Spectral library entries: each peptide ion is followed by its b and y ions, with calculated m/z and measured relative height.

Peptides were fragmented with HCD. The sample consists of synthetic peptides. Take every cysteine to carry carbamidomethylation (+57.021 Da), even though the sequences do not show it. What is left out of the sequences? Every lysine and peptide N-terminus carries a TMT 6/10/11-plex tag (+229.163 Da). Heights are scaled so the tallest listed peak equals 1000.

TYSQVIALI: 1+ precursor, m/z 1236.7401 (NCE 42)
  [331.218,650] <b1>
  [494.281,480] <b2>
  [581.313,710] <b3>
  [709.372,1000] <b4>
  [808.440,360] <b5>
  [921.524,80] <b6>
  [992.561,50] <b7>

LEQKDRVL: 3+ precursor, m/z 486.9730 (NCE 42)
  [132.102,100] <y1>
  [231.170,180] <y2>
  [343.254,710] <b1>
  [387.271,670] <y3>
  [430.282,40] <y5(2+)>
  [472.297,580] <b2>
  [479.310,270] <b4(2+)>
  [494.311,130] <y6(2+)>
  [502.298,170] <y4>
  [536.824,1000] <b5(2+)>
  [558.832,300] <y7(2+)>
  [600.355,200] <b3>
  [1072.640,110] <b5>
  [1116.657,100] <y7>

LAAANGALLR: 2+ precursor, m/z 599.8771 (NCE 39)
  [175.119,1000] <y1>
  [288.203,70] <y2>
  [343.254,590] <b1>
  [401.287,40] <y3>
  [414.291,410] <b2>
  [472.324,40] <y4>
  [485.328,380] <b3>
  [529.346,100] <y5>
  [556.366,300] <b4>
  [643.389,100] <y6>
  [670.409,160] <b5>
  [714.426,180] <y7>
  [727.430,520] <b6>
  [785.463,360] <y8>
  [798.467,910] <b7>
  [856.500,820] <y9>
  [911.551,460] <b8>

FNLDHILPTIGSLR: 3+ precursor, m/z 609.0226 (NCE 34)
  [175.119,59] <y1>
  [372.224,74] <y7(2+)>
  [375.235,29] <y3>
  [428.729,1000] <b5(2+)>
  [432.257,29] <y4>
  [485.271,353] <b6(2+)>
  [491.282,15] <b2>
  [541.813,118] <b7(2+)>
  [545.341,29] <y5>
  [604.366,15] <b3>
  [646.388,44] <y6>
  [719.393,309] <b4>
  [743.441,632] <y7>
  [856.525,221] <y8>
  [969.609,44] <y9>